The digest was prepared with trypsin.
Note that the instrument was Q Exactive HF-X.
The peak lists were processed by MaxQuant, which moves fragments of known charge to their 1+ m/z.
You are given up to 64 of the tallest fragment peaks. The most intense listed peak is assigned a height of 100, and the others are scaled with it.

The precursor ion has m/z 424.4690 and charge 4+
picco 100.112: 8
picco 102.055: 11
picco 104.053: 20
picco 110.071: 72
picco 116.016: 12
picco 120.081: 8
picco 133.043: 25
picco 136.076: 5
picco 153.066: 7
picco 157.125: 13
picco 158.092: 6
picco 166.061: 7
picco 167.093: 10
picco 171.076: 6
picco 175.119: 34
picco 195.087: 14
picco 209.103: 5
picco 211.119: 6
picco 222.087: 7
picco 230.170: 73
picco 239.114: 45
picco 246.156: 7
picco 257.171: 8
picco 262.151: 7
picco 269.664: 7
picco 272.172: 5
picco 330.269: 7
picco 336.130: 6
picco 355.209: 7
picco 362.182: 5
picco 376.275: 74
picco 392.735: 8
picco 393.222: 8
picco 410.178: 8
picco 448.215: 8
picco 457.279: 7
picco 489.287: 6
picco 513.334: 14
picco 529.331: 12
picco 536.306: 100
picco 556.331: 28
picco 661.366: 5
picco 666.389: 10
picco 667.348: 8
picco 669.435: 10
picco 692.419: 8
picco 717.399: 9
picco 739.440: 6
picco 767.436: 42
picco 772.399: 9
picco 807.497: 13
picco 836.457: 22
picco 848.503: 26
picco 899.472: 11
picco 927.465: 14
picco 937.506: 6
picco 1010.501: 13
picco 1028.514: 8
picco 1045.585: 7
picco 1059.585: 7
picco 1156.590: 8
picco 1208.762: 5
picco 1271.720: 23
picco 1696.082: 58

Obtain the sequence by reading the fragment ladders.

Converting the precursor at m/z 424.4690 (4+) to neutral mass gives 1693.847 Da.

Beginning at water plus a proton (19.018), read the y ions from the C-terminus:
y1 376.275: +357.257 = K(+229.16)
y2 536.306: +160.031 = C(+57.02)
y3 667.348: +131.042 = M
Subtract the last y ion from the whole peptide (MH+): 1027.51 = a stretch that the mass alone does not identify

b series, N-terminal end first, starting from the mass of a proton (1.007):
b2 239.114: +238.107 = a gap consistent with H + T
b4 410.178: +171.064 = a gap consistent with G + N
b5 767.436: +357.258 = K(+229.16)
b6 927.465: +160.029 = C(+57.02)
b7 1028.514: +101.049 = T
From the last b ion to the whole peptide (MH+ - H2O): 648.33 = a stretch that the mass alone does not identify

That gives [238.107][171.064]K[TMT6plex]C[Carbamidomethyl]TMC[Carbamidomethyl]K[TMT6plex]; these steps do not settle the rest.

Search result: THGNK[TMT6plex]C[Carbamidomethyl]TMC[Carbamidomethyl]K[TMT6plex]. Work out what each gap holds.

238.107 Da is TH, whose residues add up to 238.107.
171.064 Da is GN, whose residues add up to 171.064.
Whole peptide: calculated 1693.847 Da, measured 1693.847.

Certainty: 99%
Labelled peaks:
  536.306 y2+
  376.275 y1+
  230.170 tag ion
  110.071 H immonium
  239.114 b2+
  767.436 b5+
  133.043 C(cam) immonium
  104.053 M immonium
  927.465 b6+
  1010.501 b7-H2O+
  529.331 int GNK[TMT6plex]
  899.472 a6+
  666.389 int HGNK[TMT6plex]
  667.348 y3+
  410.178 b4+
  1028.514 b7+
  211.119 a2+
  739.440 a5+